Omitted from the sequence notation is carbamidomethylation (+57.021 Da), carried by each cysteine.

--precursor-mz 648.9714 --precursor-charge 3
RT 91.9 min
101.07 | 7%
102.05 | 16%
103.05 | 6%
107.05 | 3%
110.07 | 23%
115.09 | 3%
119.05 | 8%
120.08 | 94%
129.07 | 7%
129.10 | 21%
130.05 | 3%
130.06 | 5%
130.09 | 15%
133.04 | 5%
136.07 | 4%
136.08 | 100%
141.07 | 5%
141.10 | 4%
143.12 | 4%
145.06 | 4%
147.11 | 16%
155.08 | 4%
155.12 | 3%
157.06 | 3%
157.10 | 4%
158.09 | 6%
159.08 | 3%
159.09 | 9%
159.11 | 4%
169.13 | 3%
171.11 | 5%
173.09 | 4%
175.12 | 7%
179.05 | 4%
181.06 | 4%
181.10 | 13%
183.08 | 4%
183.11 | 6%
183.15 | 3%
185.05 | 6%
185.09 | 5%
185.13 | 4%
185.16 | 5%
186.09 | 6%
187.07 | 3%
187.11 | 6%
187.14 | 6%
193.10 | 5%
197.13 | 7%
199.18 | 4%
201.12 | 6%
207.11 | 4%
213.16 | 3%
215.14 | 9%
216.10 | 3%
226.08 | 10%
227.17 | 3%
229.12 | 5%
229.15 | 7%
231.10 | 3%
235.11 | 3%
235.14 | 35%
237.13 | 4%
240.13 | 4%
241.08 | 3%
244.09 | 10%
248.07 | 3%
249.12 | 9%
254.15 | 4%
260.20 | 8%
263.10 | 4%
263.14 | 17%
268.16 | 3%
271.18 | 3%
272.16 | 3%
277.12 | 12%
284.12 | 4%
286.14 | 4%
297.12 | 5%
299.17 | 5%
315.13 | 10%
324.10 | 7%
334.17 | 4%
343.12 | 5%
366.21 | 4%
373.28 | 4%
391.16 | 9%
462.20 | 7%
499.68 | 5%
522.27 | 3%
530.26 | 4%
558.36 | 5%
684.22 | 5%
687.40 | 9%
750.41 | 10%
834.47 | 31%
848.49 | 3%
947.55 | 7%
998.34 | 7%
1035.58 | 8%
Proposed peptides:
- YCSGSEANEIFENALLK: 0.99
Elemental formula: C84H129N21O30S; Calculated mass: 1943.8935 Da; Precursor error: -0.6 ppm; Intensity explained: 46%; Cleavages seen: 9 of 16; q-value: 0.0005; From protein: Bm9393, isoform a (Bm9393, A0A0J9XRG8); Location: 607-623
Fragment assignments: {"102.05": "immonium E", "120.08": "immonium F", "129.10": "y1-18", "130.09": "y1-17", "133.04": "immonium C(cam)", "136.08": "immonium Y", "147.11": "y1", "187.14": "y3^2", "260.20": "y2", "297.12": "internal-EAN-18", "299.17": "internal-NAL", "315.13": "internal-EAN", "324.10": "b2", "373.28": "y3", "391.16": "internal-FEN", "462.20": "internal-FENA", "558.36": "y5", "684.22": "b6", "687.40": "y6", "834.47": "y7", "947.55": "y8", "998.34": "b9"}

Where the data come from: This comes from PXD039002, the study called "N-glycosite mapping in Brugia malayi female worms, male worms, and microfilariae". Organism: Brugia malayi. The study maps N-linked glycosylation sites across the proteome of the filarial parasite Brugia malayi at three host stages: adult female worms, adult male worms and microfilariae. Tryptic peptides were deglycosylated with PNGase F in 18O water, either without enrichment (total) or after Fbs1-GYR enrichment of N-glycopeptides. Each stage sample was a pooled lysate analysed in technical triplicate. Sample details: material: microfilariae; time: microfilariae; treatment: PNGase F deglycosylation in 18O water; extract: total tryptic peptides (no enrichment). The digesting enzyme was trypsin. Instrument = Q Exactive; fragmentation = HCD.